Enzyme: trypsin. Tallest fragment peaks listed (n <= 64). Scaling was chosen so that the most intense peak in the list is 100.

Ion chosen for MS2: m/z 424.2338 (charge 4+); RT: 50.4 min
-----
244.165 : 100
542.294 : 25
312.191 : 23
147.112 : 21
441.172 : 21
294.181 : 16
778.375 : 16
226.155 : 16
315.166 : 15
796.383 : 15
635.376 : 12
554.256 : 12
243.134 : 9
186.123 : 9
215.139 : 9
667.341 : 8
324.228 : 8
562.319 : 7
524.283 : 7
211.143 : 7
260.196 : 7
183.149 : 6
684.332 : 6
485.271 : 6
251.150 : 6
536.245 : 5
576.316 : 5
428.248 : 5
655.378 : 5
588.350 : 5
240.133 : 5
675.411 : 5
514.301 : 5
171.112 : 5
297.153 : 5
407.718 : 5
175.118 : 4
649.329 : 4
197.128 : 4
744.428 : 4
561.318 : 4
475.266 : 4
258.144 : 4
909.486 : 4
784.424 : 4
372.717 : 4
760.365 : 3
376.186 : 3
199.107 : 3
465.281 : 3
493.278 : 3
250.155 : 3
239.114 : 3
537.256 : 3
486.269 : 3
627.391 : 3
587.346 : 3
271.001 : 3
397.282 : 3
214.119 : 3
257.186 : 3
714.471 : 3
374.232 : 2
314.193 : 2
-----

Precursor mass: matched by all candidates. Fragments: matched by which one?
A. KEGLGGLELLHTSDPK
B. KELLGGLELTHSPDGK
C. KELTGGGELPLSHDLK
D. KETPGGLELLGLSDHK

A fits best.

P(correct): 99%
Assigned peaks: [(147.112, "y1 +K"), (244.165, "y2 +P"), (684.332, "y6"), (258.144, "b2 +KE"), (315.166, "b3 +G"), (428.248, "b4 +L"), (485.271, "b5 +G"), (542.294, "b6 +G"), (655.378, "b7 +L"), (784.424, "b8 +E"), (226.155, "y2-H2O"), (240.133, "b2-H2O"), (297.153, "b3-H2O"), (524.283, "b6-H2O"), (514.301, "a6"), (441.172, "int(HTSD)"), (465.281, "int(LLHT)"), (493.278, "int(ELLH)")]